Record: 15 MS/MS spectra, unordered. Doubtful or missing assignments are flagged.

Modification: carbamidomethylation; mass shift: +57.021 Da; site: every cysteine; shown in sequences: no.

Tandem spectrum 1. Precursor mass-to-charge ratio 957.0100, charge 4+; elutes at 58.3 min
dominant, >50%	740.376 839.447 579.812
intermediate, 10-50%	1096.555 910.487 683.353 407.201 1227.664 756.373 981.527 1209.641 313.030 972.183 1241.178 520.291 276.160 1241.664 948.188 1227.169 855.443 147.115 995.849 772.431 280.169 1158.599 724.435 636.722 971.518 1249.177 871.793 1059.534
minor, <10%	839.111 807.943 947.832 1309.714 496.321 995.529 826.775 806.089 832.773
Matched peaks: y1 (147.115), y2 (276.160), y3 (407.201), y4 (520.291), y5 (683.353), y6 (740.376), y7 (839.447), y8 (910.487), y9 (981.527), y10 (1096.555), y11 (1209.641), y26^3+ (948.188), b8 (855.443), int(PVTVV) (496.321)
Possible sequences:
1. [+42.0106]-SQPDLSGKKMAKALCHLNVPVTVVLDAAVGYIMEK (strong)
Neutral mass: 3824.011 Da
Residues whose order the peaks leave open: S1-K8, M10-V24

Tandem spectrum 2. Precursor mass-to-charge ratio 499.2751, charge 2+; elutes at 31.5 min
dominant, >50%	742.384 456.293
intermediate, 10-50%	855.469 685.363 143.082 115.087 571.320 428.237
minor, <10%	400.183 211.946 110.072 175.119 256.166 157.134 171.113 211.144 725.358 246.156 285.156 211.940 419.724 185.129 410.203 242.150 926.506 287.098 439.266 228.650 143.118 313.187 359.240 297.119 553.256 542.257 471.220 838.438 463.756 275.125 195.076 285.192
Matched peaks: y1 (175.119), y2 (246.156), y3 (359.240), y4 (456.293), y5 (571.320), y6 (685.363), y7 (742.384), y8 (855.469), y8^2+ (428.237), y9 (926.506), y9^2+ (463.756), b2 (143.082), b3 (256.166), b4 (313.187), b6 (542.257), y4-NH3 (439.266), y7-NH3 (725.358), y8-NH3 (838.438), y8-NH3^2+ (419.724), b5-NH3 (410.203), a2 (115.087), a4 (285.192), int(LG-CO) (143.118), int(AL-CO) (157.134), int(LG) (171.113), int(AL) (185.129), int(PL) (211.144), int(ALG) (242.150), int(LGN) (285.156), int(GND) (287.098), int(LGND) (400.183)
Possible sequences:
1. AALGNDPLAR (very strong)
Neutral mass: 996.536 Da
Residues whose order the peaks leave open: none

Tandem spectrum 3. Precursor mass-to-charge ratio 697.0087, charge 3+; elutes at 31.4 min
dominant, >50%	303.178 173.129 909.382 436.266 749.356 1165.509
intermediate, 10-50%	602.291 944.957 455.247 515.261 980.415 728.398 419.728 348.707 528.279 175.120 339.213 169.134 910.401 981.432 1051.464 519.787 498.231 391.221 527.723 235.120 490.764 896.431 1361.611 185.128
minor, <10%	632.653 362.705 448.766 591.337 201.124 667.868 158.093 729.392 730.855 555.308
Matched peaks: y1 (175.120), y3 (303.178), y5 (515.261), y6 (602.291), y7 (749.356), y8 (909.382), y10 (1051.464), y11 (1165.509), y16^2+ (896.431), y17^2+ (944.957), b2 (201.124), b5 (591.337), b6 (728.398), b9^2+ (519.787), b10^2+ (555.308), y1-NH3 (158.093), y5-NH3 (498.231), a2 (173.129), int(PH) (235.120), int(PHR) (391.221), int(PHRH) (528.279)
Possible sequences:
1. SLPHRHPVNAACFSPDGAR (very strong)
Neutral mass: 2088.004 Da
Residues whose order the peaks leave open: S1-L2, H4-R5, P7-V8, P15-D16, G17-A18

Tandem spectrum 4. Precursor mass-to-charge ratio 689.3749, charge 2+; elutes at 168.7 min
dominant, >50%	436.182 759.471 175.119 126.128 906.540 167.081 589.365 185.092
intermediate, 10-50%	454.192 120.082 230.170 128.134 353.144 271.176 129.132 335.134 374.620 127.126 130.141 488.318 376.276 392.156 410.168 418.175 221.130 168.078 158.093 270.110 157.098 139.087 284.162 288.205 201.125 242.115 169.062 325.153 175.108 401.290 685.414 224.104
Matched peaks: y1 (175.119), y2 (288.205), y3 (401.290), y4 (488.318), y5 (589.365), y7 (759.471), y8 (906.540), b2 (169.062), b3 (270.110), y1-NH3 (158.093), y2-NH3 (271.176), b4-H2O (353.144), b5-H2O (454.192), a3 (242.115), int(VT) (201.125), immonium F (120.082)
Possible sequences:
1. [-17.0265]-QGTTTFAVTSILR (very strong)
Neutral mass: 1376.735 Da
Residues whose order the peaks leave open: Q1-G2, A7-V8

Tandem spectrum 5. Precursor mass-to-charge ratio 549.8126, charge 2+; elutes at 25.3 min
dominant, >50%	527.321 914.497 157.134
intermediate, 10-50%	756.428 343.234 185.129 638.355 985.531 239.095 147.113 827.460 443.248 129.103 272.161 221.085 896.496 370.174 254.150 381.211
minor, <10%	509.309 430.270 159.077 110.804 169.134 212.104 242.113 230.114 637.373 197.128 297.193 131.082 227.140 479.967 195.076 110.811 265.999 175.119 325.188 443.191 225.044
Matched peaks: y1 (147.113), y3 (343.234), y4 (430.270), y5 (527.321), y7 (756.428), y8 (827.460), y9 (914.497), y10 (985.531), b2 (185.129), b3 (272.161), y1-H2O (129.103), y5-H2O (509.309), y6-H2O (637.373), y6-NH3 (638.355), b3-H2O (254.150), b4-H2O (325.188), a2 (157.134), int(AS-CO) (131.082), int(AS) (159.077), int(PV-CO) (169.134), int(PV) (197.128), int(TQ-H2O) (212.104), int(TQ) (230.114)
Possible sequences:
1. LASATQPSPVK (very strong)
Neutral mass: 1097.611 Da
Residues whose order the peaks leave open: T5-Q6, P9-V10

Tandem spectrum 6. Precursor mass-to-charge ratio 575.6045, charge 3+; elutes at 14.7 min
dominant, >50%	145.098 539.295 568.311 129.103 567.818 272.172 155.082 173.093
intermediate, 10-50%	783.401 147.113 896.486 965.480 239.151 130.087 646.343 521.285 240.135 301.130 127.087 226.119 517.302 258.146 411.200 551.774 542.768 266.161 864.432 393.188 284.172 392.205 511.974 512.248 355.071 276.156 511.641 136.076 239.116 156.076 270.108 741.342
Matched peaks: y1 (147.113), y2 (284.172), y5 (539.295), y8 (864.432), y9 (965.480), y10^2+ (551.774), y13^2+ (741.342), b2 (173.093), y1-H2O (129.103), y1-NH3 (130.087), y2-H2O (266.161), y5-H2O (521.285), y10-H2O^2+ (542.768), b2-H2O (155.082), b3-H2O (226.119), a2 (145.098), int(HT) (239.116), int(YH) (301.130), int(HPGT) (393.188), immonium Y (136.076)
Possible sequences:
1. ATATDYHTTSHPGTHK (very strong)
Neutral mass: 1723.792 Da
Residues whose order the peaks leave open: A1-T2, T4-Y6, T9-H11, P12-T14

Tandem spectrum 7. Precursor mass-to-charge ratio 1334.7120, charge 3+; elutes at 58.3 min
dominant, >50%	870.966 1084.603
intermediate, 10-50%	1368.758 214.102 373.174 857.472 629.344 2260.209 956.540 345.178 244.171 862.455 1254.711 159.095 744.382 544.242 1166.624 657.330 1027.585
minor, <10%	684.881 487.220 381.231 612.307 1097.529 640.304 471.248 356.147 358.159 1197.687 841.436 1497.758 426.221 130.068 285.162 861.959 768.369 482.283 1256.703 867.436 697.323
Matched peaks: y3 (381.231), y5 (629.344), y5-NH3 (612.307), y20-NH3 (2260.209)
Possible sequences:
1. [+43.0058]-VERELFVREPTGRLPALVRWWNGIGAVLDFTHPK (weak)
Neutral mass: 4001.114 Da

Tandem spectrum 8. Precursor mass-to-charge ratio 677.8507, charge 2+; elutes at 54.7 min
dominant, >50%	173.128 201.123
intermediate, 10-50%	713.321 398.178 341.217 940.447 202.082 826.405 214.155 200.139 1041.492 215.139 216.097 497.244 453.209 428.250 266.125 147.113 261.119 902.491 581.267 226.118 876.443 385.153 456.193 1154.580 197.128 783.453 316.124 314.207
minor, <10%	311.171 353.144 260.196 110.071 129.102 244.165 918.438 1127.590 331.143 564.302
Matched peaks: y2 (261.119), y3 (398.178), y4 (497.244), y6 (713.321), y7 (826.405), y8 (940.447), y9 (1041.492), y10 (1154.580), b2 (201.123), b3 (314.207), a2 (173.128), int(LT-H2O) (197.128), int(LT) (215.139), int(TN) (216.097), int(HQ) (266.125), int(SEVH) (453.209), immonium H (110.071)
Possible sequences:
1. SILTNISEVHQN (very strong)
Neutral mass: 1353.687 Da
Residues whose order the peaks leave open: S1-I2, S7-E8, Q11-N12

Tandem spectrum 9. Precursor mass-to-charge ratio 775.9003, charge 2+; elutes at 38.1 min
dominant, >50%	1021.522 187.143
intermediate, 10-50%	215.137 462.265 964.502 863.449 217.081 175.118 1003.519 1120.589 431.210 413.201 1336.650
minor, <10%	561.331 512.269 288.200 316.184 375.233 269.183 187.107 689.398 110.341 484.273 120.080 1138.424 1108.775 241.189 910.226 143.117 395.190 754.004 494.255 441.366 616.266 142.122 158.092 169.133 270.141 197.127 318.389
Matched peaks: y1 (175.118), y2 (288.200), y3 (375.233), y4 (462.265), y5 (561.331), y8 (863.449), y9 (964.502), y10 (1021.522), y11 (1120.589), y13 (1336.650), b2 (215.137), b3 (316.184), b4 (431.210), y1-NH3 (158.092), y10-H2O (1003.519), b2-H2O (197.127), b4-H2O (413.201), b5-H2O (512.269), a2 (187.143), int(VS) (187.107), int(TD) (217.081)
Possible sequences:
1. TLTDVGTSSQVSSLR (very strong)
Neutral mass: 1549.786 Da
Residues whose order the peaks leave open: T1-L2, S8-Q10

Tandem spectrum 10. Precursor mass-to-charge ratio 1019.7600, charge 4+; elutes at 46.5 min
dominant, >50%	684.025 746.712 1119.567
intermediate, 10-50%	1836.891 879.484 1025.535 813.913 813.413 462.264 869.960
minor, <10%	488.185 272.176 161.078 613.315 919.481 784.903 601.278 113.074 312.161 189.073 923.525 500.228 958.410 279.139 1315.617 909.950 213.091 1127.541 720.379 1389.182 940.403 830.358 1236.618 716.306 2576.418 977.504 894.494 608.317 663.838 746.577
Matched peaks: y8 (923.525), y8^2+ (462.264), y12^2+ (663.838), y13^2+ (720.379), y14^2+ (784.903), y15^2+ (813.413), y16^2+ (869.960), y17^2+ (919.481), y19^2+ (1025.535), y19^3+ (684.025), y21^2+ (1119.567), y21^3+ (746.712), int(GM-CO) (161.078), int(GM) (189.073), int(PD) (213.091), int(PDV) (312.161), y15^2+ M+1 (813.913)
Possible sequences:
1. PRDHDSYGVDKKRKRGMPDVLGELNSSDPHGIESKR (weak)
Neutral mass: 4075.011 Da

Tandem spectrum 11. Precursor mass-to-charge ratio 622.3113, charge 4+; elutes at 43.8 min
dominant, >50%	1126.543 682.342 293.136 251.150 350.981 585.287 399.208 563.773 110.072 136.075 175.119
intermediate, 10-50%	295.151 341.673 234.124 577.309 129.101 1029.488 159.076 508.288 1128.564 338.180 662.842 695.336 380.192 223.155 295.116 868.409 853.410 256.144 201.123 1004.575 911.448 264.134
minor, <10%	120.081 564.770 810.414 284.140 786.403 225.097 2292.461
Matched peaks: y1 (175.119), y3 (399.208), y4 (585.287), y5 (682.342), y5^2+ (341.673), y8 (1029.488), y9 (1126.543), y9^2+ (563.773), b2 (251.150), b3 (338.180), b5 (508.288), b9 (868.409), y2-NH3 (295.151), y4-H2O^2+ (284.140), b6-H2O (577.309), a2 (223.155), int(SA) (159.076), int(HS) (225.097), int(ELH) (380.192), immonium H (110.072), immonium Y (136.075)
Possible sequences:
1. LHSAVSASDLELHPPSYPWSHR (strong)
Neutral mass: 2485.216 Da
Residues whose order the peaks leave open: L1-H2, A4-V5, S6-D9, L10-H13, P15-Y17, S20-H21

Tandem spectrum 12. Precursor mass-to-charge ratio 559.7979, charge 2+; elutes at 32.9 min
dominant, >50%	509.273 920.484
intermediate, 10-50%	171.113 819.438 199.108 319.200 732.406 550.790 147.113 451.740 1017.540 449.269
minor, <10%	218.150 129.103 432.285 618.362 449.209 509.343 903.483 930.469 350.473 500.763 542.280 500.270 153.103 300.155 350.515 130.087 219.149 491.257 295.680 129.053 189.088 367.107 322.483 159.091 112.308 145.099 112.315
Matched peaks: y1 (147.113), y2 (218.150), y3 (319.200), y4 (432.285), y5 (618.362), y6 (732.406), y7 (819.438), y8 (920.484), y9 (1017.540), y9^2+ (509.273), b2 (199.108), b3 (300.155), y1-H2O (129.103), y1-NH3 (130.087), y8-H2O^2+ (451.740), y9-H2O^2+ (500.270), y9-NH3^2+ (500.763), a2 (171.113), parent-H2O^2+ (550.790), int(TS) (189.088), immonium W (159.091)
Possible sequences:
1. TPTSNWLTAK (very strong)
Neutral mass: 1117.581 Da
Residues whose order the peaks leave open: none

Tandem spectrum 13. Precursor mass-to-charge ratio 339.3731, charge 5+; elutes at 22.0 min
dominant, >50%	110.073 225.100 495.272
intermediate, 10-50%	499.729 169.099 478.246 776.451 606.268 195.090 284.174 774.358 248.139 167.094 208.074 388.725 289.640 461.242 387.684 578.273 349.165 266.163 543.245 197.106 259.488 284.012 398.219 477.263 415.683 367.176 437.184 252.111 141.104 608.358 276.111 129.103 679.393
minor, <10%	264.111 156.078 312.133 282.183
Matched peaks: y2 (284.174), y3 (398.219), y4 (495.272), y4^2+ (248.139), y5 (608.358), y6 (679.393), y7 (776.451), y7^2+ (388.725), y7^3+ (259.488), y13^3+ (461.242), b3 (312.133), b11^2+ (543.245), y1-H2O (129.103), y2-H2O (266.163), y4-NH3 (478.246), y9-NH3^2+ (477.263), int(PA-CO) (141.104), int(GH-CO) (167.094), int(PA) (169.099), int(GH) (195.090), int(SH-CO) (197.106), int(SH) (225.100), int(NH) (252.111), int(PAI) (282.183), int(PNH) (349.165), int(SHPD) (437.184), int(PDAQGH) (606.268), immonium H (110.073)
Possible sequences:
1. SSHPDAQGHPAIPNHK (strong)
Neutral mass: 1691.829 Da
Residues whose order the peaks leave open: S1-H3, P4-H9, H15-K16

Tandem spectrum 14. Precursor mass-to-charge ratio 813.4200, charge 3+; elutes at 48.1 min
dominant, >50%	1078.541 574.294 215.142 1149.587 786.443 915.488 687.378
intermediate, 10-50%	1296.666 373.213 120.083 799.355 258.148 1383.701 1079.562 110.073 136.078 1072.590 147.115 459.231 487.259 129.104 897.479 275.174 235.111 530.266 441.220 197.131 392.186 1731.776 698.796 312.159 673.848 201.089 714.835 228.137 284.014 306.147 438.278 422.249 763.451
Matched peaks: y1 (147.115), immonium F (120.083), immonium Y (136.078)
Possible sequences:
1. QAEEKFKEVAEAYEVLSDPKK (weak)
Neutral mass: 2437.238 Da

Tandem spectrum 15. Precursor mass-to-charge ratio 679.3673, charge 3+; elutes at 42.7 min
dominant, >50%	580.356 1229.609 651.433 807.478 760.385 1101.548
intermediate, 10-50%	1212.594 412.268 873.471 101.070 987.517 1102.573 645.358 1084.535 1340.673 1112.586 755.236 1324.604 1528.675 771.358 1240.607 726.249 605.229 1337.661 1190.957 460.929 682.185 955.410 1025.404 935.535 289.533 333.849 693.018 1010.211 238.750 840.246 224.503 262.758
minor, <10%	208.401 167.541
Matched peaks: y5 (645.358), y6 (760.385), y7 (873.471), y8 (987.517), y9 (1101.548), y10 (1229.609), b4 (412.268), b6 (580.356), b8 (807.478), b9 (935.535), y9-NH3 (1084.535), y10-NH3 (1212.594), immonium Q (101.070)
Possible sequences:
1. ARALPAVQQNNLDEDLIR (strong)
Neutral mass: 2035.080 Da
Residues whose order the peaks leave open: A1-L4, P5-A6, V7-Q8, E14-R18

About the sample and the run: The sample comes from Homo sapiens. How were the ions fragmented? By HCD.